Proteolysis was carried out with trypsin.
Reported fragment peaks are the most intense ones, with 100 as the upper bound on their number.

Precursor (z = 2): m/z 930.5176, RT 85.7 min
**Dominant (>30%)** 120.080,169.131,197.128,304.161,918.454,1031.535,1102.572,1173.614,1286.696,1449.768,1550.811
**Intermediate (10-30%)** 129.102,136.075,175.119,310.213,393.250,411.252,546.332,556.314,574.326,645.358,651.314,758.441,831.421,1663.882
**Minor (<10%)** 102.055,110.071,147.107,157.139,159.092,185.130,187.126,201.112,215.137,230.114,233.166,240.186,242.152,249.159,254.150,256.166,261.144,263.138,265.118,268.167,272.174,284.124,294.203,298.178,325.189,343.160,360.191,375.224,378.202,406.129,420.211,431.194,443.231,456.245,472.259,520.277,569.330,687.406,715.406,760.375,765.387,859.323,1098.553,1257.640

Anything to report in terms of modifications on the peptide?
No modifications to list.

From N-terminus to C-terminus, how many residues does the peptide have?
It has 17 residues.

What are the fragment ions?
175.12: y1, 304.16: y2, 645.36: y5, 760.38: y6, 831.42: y7, 918.45: y8, 1031.54: y9, 1102.57: y10, 1173.61: y11, 1286.70: y12, 1449.77: y13, 1550.81: y14, 1663.88: y15, 197.13: b2, 310.21: b3, 574.33: b5, 687.41: b6, 758.44: b7, 393.25: b4-H2O, 556.31: b5-H2O, 169.13: a2, 546.33: a5, 185.13: internal-IA, 215.14: internal-LT, 256.17: internal-IAA, 265.12: internal-TY, 360.19: internal-LTY-H2O, 378.20: internal-LTY, 102.06: immonium E, 136.08: immonium Y

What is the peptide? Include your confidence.
PVLTYIAAISADLIDER
Confidence: 0.90
Not ruled out: -